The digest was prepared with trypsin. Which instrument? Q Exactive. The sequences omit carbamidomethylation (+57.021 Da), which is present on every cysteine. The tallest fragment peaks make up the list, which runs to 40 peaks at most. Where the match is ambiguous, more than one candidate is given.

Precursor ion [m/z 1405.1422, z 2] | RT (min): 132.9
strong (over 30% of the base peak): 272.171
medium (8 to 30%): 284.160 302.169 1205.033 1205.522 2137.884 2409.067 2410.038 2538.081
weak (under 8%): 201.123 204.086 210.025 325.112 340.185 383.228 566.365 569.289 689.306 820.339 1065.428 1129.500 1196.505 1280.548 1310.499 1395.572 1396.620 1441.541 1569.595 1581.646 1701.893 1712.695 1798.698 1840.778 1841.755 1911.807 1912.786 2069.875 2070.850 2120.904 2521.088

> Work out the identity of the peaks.
272.17	y2
2538.08	b22
284.16	b3-18
1205.03	y20^2+
302.17	b3
2409.07	y20
1280.55	y11
383.23	b4-18
1581.65	y13
1396.62	precursor-17^2+
1712.70	y14
2069.88	y17
1395.57	y12
1065.43	y9
340.19	internal-PEL
201.12	b2
820.34	y7
1196.51	y20-17^2+
569.29	internal-PELTQ
2521.09	b22-17
1840.78	y15
689.31	y6

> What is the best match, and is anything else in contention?
SLTVPELTQQMWDSKNMMCAADPR [99%]

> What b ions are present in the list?
b2, b3 and b22.

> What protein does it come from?
Tubulin beta-3 chain (TUBB3, Q9ASR0), residues 283 to 306 (not unique: other genes encoding it, 4).